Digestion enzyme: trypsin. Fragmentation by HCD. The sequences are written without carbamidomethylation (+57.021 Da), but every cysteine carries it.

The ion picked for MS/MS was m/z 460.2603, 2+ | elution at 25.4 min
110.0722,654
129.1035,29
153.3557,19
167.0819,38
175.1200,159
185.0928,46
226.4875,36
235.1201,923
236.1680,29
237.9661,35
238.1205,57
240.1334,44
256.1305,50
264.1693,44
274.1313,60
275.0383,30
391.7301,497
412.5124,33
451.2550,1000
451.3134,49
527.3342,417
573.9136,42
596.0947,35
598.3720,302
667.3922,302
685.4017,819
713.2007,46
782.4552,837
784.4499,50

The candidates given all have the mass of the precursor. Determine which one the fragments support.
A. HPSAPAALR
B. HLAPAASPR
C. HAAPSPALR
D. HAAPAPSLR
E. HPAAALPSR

A - HPSAPAALR. Matched b and y ions by option: 8 for A, 3 for B, 3 for C, 3 for D and 5 for E.

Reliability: 99%
Ions assigned: 110.0722 imm(H), 167.0819 int PS-H2O, 175.1200 y1, 185.0928 int PS, 235.1201 b2, 238.1205 int PSA-H2O, 240.1334 int APA, 256.1305 int PSA, 264.1693 y5 2+, 391.7301 y8 2+, 451.2550 prec-H2O 2+, 527.3342 y5, 598.3720 y6, 667.3922 y7-H2O, 685.4017 y7, 782.4552 y8